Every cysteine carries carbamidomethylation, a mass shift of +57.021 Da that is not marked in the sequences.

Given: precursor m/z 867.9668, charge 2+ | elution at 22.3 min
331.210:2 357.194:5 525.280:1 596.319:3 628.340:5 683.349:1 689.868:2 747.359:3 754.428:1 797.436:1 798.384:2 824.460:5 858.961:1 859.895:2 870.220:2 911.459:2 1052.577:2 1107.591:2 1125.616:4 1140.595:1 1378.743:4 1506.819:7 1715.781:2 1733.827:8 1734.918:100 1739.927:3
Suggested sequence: PMKPAASDLPVPAEGVR, 99%
Chemical formula: C76H127N21O23S
Theoretical neutral mass: 1733.9134 Da
Precursor mass error: +3.2 ppm
Bond coverage: 9 of 16
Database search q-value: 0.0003
Protein: Caldesmon 1 (Cald1, E9QA15)
Position in protein: 669-685
Order not fixed by the main ion series: P1-M2, P4-A5, P10-V11, P12-E14, G15-R17
Fragment matches: 331.210: y3, 357.194: b3, 525.280: b5, 596.319: b6, 628.340: y6, 683.349: b7, 689.868: y14++, 798.384: b8, 824.460: y8, 858.961: parent-H2O++, 911.459: b9, 1052.577: y10, 1107.591: b11, 1378.743: y14, 1506.819: y15, 1734.918: parent

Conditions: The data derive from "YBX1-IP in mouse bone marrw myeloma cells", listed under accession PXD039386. Sample: Mus musculus. Sample conditions: material: bone marrow myeloma cells; treatment: immunoprecipitation with anti-YBX1 antibody; extract: YBX1 immunoprecipitate, in-gel trypsin digest. Peptides were generated by digestion with trypsin. Note that the data were acquired on Q Exactive HF with CID fragmentation.